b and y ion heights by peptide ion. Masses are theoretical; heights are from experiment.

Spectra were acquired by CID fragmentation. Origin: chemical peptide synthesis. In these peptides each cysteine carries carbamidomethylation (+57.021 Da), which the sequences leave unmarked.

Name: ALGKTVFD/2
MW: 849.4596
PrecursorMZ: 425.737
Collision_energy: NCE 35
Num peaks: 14
134.045 4 y1
185.128 25 b2
185.626 3 b4(2+)
281.113 8 y2
359.218 4 b7(2+)
370.245 1 b4
380.182 2 y3
390.219 7 y7(2+)
471.293 9 b5
481.229 1 y4
570.361 8 b6
609.324 1 y5
666.346 100 y6
717.429 20 b7

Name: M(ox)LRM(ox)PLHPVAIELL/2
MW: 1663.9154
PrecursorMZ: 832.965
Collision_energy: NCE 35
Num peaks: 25
261.127 4 b2
417.228 1 b3
456.233 7 b7(2+)
554.294 21 b9(2+)
558.350 18 y5
564.263 4 b4
589.812 24 b10(2+)
624.855 4 y11(2+)
646.354 47 b11(2+)
657.418 1 y6
661.316 6 b5
702.905 15 y12(2+)
710.876 100 b12(2+)
754.471 32 y7
759.447 7 y13(2+)
767.418 90 b13(2+)
774.400 25 b6
891.530 53 y8
911.459 84 b7
1004.614 6 y9
1101.667 4 y10
1107.580 6 b9
1178.617 1 b10
1248.702 9 y11
1420.744 10 b12

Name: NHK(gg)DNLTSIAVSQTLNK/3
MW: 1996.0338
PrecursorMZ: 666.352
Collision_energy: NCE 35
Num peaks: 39
261.156 13 y2
305.141 2 b4(2+)
345.693 1 y6(2+)
362.162 1 b5(2+)
374.240 7 y3
418.704 4 b6(2+)
430.745 2 y8(2+)
469.228 8 b7(2+)
475.287 18 y4
487.287 4 y9(2+)
494.247 4 b3
512.744 8 b8(2+)
530.803 3 y10(2+)
569.286 49 b9(2+)
581.327 5 y11(2+)
603.346 24 y5
604.805 51 b10(2+)
609.274 9 b4
637.869 15 y12(2+)
654.339 100 b11(2+)
690.378 35 y6
697.855 30 b12(2+)
723.317 3 b5
761.884 20 b13(2+)
789.446 46 y7
812.408 26 b14(2+)
836.401 4 b6
860.484 46 y8
868.950 52 b15(2+)
873.473 5 y15(2+)
925.971 36 b16(2+)
937.449 2 b7
942.003 3 y16(2+)
973.568 5 y9
1024.481 2 b8
1060.600 7 y10
1137.565 1 b9
1161.647 2 y11
1208.602 2 b10

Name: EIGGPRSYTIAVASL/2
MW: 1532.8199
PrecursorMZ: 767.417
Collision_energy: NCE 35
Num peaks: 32
219.134 2 y2
290.171 6 y3
357.177 4 b4
389.239 8 y4
430.717 2 b8(2+)
454.230 2 b5
460.277 14 y5
481.241 4 b9(2+)
537.783 10 b10(2+)
540.806 4 y10(2+)
573.361 35 y6
589.332 10 y11(2+)
610.331 10 b6
622.835 45 b12(2+)
646.354 6 y13(2+)
658.354 100 b13(2+)
674.408 18 y7
697.363 16 b7
701.870 57 b14(2+)
702.896 47 y14(2+)
837.472 4 y8
860.426 12 b8
924.504 2 y9
961.474 14 b9
1074.558 35 b10
1080.605 4 y10
1145.595 29 b11
1177.658 4 y11
1244.663 35 b12
1291.700 4 y13
1315.700 6 b13
1404.785 4 y14

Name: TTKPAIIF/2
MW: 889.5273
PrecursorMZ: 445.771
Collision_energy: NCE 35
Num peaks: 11
166.086 46 y1
203.103 5 b2
279.170 27 y2
306.689 1 b6(2+)
331.198 3 b3
363.231 32 b7(2+)
428.250 9 b4
560.344 5 y5
612.372 49 b6
688.439 13 y6
725.456 100 b7

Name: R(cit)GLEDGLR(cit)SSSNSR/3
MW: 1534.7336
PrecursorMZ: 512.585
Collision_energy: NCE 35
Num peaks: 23
175.119 4 y1
262.151 17 y2
315.148 1 b6(2+)
319.149 10 y6(2+)
328.198 2 b3
371.690 11 b7(2+)
376.194 2 y3
450.233 76 b8(2+)
454.233 1 y8(2+)
457.241 4 b4
463.226 1 y4
482.744 5 y9(2+)
493.749 51 b9(2+)
537.265 8 b10(2+)
572.267 7 b5
604.779 1 y11(2+)
629.289 15 b6
637.290 13 y6
637.802 100 b12(2+)
661.321 2 y12(2+)
681.318 3 b13(2+)
742.373 19 b7
899.458 2 b8

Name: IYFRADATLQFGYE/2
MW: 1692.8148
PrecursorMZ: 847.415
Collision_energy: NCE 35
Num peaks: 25
311.124 2 y2
368.145 3 y3
515.214 7 y4
580.324 3 b4
590.311 2 b10(2+)
635.807 2 y11(2+)
643.272 11 y5
651.361 3 b5
663.846 3 b11(2+)
692.356 6 b12(2+)
709.341 9 y12(2+)
756.356 7 y6
766.388 6 b6
773.888 30 b13(2+)
790.873 100 y13(2+)
857.404 2 y7
928.441 2 y8
938.473 6 b8
1043.468 3 y9
1051.557 12 b9
1114.505 3 y10
1179.616 16 b10
1326.684 7 b11
1383.706 3 b12
1417.675 2 y12

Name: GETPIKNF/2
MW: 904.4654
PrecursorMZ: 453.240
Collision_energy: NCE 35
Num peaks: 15
166.086 8 y1
187.071 23 b2
280.129 5 y2
288.119 54 b3
309.684 8 y5(2+)
360.208 44 y6(2+)
385.172 3 b4
408.224 13 y3
424.729 5 y7(2+)
498.256 8 b5
521.308 3 y4
618.361 100 y5
626.351 5 b6
719.409 31 y6
740.394 13 b7

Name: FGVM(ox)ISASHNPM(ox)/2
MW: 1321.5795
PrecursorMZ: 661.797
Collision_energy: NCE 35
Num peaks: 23
205.097 2 b2
263.106 49 y2
304.166 12 b3
377.149 10 y3
451.201 24 b4
510.218 18 y9(2+)
514.208 13 y4
530.748 10 b10(2+)
559.752 17 y10(2+)
564.285 35 b5
579.274 18 b11(2+)
588.263 6 y11(2+)
601.240 37 y5
651.317 7 b6
672.277 20 y6
722.354 13 b7
759.309 100 y7
809.386 3 b8
872.393 41 y8
946.445 16 b9
1019.428 21 y9
1060.488 79 b10
1175.518 2 y11

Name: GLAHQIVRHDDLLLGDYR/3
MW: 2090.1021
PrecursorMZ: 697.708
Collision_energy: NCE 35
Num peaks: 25
338.182 37 y2
379.209 2 b4
438.264 1 b8(2+)
507.267 4 b5
510.231 5 y4
564.307 8 b10(2+)
620.352 4 b6
621.821 8 b11(2+)
623.315 6 y5
678.363 12 b12(2+)
686.852 7 y11(2+)
719.420 2 b7
734.905 17 b13(2+)
736.399 9 y6
791.447 13 b14(2+)
792.928 10 y13(2+)
849.483 7 y7
856.958 11 y14(2+)
875.521 2 b8
877.471 100 b16(2+)
925.487 5 y15(2+)
959.003 1 b17(2+)
961.006 2 y16(2+)
964.510 5 y8
1079.537 1 y9

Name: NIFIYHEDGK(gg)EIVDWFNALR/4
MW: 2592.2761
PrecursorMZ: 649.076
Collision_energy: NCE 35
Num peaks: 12
228.134 2 b2
375.203 1 b3
473.283 4 y4
620.352 3 y5
702.673 1 y16(3+)
740.367 6 y17(3+)
781.410 2 y12(2+)
789.390 100 y18(3+)
806.431 2 y6
921.458 3 y7
987.473 1 b15(2+)
1020.526 1 y8

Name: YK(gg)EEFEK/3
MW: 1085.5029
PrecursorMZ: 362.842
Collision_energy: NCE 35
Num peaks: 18
136.074 52 immonium Y
147.113 28 y1
203.608 57 b2(2+)
212.116 14 y3(2+)
268.129 28 b3(2+)
276.155 36 y2
276.637 16 y4(2+)
332.650 65 b4(2+)
341.158 22 y5(2+)
406.208 45 b2
423.224 100 y3
462.227 61 y6(2+)
470.706 7 b6(2+)
535.251 15 b3
552.266 34 y4
664.294 12 b4
681.309 63 y5
811.362 4 b5